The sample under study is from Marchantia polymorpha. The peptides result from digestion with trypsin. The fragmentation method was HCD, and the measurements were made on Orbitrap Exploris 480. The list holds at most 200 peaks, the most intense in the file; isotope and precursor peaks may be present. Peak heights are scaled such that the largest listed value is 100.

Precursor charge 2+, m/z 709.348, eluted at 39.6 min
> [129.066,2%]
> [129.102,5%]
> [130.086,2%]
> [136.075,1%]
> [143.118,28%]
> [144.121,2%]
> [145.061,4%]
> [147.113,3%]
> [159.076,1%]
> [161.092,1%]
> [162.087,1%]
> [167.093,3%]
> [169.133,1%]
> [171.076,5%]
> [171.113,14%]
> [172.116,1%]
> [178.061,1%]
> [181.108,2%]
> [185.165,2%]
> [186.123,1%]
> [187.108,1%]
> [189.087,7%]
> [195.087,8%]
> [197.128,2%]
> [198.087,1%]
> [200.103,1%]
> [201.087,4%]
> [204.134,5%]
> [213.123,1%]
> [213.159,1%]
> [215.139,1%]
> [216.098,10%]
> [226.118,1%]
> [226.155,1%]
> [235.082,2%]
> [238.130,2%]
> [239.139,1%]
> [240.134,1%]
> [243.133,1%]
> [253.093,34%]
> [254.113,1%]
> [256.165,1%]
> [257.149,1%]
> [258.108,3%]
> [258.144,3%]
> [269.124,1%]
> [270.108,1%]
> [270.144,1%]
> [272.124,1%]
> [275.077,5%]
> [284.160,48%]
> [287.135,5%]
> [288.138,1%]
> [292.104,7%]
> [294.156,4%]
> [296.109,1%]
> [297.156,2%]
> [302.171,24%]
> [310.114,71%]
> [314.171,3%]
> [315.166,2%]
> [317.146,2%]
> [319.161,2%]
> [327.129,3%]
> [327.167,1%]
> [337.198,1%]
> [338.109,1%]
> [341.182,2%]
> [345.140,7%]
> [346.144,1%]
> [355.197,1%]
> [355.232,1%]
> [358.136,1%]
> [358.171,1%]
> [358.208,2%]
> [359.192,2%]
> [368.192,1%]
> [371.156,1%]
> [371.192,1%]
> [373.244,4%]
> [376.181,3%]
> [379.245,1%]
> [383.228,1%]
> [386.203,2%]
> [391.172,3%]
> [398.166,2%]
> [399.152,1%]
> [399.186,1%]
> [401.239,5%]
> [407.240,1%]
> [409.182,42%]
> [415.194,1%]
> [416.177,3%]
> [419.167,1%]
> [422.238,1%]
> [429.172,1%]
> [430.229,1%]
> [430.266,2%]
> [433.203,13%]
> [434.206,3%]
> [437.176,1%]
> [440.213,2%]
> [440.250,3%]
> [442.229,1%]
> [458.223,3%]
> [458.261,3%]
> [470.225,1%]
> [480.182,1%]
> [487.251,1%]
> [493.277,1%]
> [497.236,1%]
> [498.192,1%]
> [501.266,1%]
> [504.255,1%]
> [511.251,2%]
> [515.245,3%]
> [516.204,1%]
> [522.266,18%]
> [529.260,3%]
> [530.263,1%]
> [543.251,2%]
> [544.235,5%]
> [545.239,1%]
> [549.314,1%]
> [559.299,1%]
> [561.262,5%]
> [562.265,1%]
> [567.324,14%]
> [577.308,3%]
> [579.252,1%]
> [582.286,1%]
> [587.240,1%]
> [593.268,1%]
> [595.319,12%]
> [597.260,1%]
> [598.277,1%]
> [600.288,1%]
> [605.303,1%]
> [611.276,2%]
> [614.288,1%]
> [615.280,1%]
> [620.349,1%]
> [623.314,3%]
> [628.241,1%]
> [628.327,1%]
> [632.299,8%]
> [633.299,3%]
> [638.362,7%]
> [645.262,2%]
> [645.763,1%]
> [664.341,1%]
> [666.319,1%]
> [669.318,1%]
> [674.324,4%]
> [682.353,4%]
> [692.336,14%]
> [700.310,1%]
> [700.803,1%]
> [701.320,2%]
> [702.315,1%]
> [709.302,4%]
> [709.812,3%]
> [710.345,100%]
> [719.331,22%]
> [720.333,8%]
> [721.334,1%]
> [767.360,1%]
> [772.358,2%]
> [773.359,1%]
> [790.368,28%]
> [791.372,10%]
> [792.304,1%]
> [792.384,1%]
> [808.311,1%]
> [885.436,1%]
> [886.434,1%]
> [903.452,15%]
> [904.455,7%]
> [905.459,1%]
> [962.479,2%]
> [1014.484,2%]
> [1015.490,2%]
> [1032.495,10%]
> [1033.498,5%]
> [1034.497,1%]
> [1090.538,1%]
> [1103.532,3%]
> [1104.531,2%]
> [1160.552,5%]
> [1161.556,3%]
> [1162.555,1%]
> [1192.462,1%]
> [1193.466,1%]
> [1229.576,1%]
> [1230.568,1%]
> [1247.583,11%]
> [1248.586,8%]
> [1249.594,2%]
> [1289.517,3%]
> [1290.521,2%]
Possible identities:
#1 AVSGAELASAQGGDGK (0.99)
PTMs: none
Molecular formula: C57H96N18O24
Calculated mass: 1416.6845 Da
Bond coverage: 14 of 15
Order not fixed by the main ion series: A1-V2
Fragment annotation:
m/z 129.102: y1-H2O
m/z 130.086: y1-NH3
m/z 143.118: a2
m/z 144.121: a2 isotope
m/z 147.113: y1
m/z 171.113: b2
m/z 172.116: b2 isotope
m/z 186.123: y2-H2O
m/z 187.108: y2-NH3
m/z 198.087: SGA-H2O internal
m/z 204.134: y2
m/z 216.098: SGA internal
m/z 240.134: b3-H2O
m/z 258.108: GAE internal
m/z 258.144: b3
m/z 269.124: SAQ-H2O internal
m/z 287.135: SAQ internal
m/z 288.138: SAQ internal isotope
m/z 297.156: b4-H2O
m/z 314.171: AEL internal
m/z 315.166: b4
m/z 319.161: y3
m/z 345.140: SGAE internal
m/z 346.144: SGAE internal isotope
m/z 358.136: QGGD internal
m/z 358.171: y4-H2O
m/z 358.208: a5
m/z 368.192: b5-H2O
m/z 371.192: GAEL internal
m/z 376.181: y4
m/z 386.203: b5
m/z 415.194: y5-H2O
m/z 416.177: y5-NH3
m/z 433.203: y5
m/z 434.206: y5 isotope
m/z 487.251: a6
m/z 497.236: b6-H2O
m/z 515.245: b6
m/z 543.251: y6-H2O
m/z 544.235: y6-NH3
m/z 545.239: y6-NH3 isotope
m/z 561.262: y6
m/z 562.265: y6 isotope
m/z 614.288: y7-H2O
m/z 628.327: b7
m/z 632.299: y7
m/z 633.299: y7 isotope
m/z 701.320: y8-H2O
m/z 719.331: y8
m/z 720.333: y8 isotope
m/z 721.334: y8 2nd isotope
m/z 772.358: y9-H2O
m/z 773.359: y9-H2O isotope
m/z 790.368: y9
m/z 791.372: y9 isotope
m/z 885.436: y10-H2O
m/z 886.434: y10-H2O isotope
m/z 903.452: y10
m/z 904.455: y10 isotope
m/z 905.459: y10 2nd isotope
m/z 1014.484: y11-H2O
m/z 1015.490: y11-H2O isotope
m/z 1032.495: y11
m/z 1033.498: y11 isotope
m/z 1034.497: y11 2nd isotope
m/z 1103.532: y12
m/z 1104.531: y12 isotope
m/z 1160.552: y13
m/z 1161.556: y13 isotope
m/z 1162.555: y13 2nd isotope
m/z 1229.576: y14-H2O
m/z 1247.583: y14
m/z 1248.586: y14 isotope
m/z 1249.594: y14 2nd isotope